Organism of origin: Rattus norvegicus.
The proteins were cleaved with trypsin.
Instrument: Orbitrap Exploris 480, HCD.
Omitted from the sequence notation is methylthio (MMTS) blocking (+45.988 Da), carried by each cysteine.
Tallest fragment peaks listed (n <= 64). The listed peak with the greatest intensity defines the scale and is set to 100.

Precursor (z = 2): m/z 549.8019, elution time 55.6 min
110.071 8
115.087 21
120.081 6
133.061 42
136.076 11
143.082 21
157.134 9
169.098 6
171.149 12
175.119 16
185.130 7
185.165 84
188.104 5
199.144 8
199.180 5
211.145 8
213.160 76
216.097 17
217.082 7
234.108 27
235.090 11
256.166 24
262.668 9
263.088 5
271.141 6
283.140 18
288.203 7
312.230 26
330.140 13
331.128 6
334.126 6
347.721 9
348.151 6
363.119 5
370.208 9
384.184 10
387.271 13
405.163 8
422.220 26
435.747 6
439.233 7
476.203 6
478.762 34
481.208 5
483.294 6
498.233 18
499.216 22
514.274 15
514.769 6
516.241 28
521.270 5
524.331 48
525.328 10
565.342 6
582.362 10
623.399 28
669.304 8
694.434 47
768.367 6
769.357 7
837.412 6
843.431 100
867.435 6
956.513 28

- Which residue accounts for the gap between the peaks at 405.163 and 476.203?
  Difference 71.040, in line with alanine (A) (residue mass 71.037).

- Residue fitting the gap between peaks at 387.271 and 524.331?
  The gap is 137.060, which matches histidine (H), residue mass 137.059.

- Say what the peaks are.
  175.119: y1, 288.203: y2, 387.271: y3, 524.331: y4, 623.399: y5, 694.434: y6, 347.721: y6^2, 843.431: y7, 422.220: y7^2, 956.513: y8, 478.762: y8^2, 143.082: b2, 256.166: b3, 405.163: b4, 476.203: b5, 115.087: a2, 157.134: int. AL-CO, 185.130: int. AL, 185.165: int. VI-CO, 213.160: int. VI, 263.088: int. LC, 334.126: int. ALC, 110.071: immonium H

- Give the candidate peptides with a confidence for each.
  AALCAVHVIR, 0.99

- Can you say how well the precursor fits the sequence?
  Theory gives m/z 549.7992; the error is then +5.0 ppm.

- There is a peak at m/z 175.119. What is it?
  The ion at m/z 175.119 is y1, corresponding to the last residue (R), charge 1+.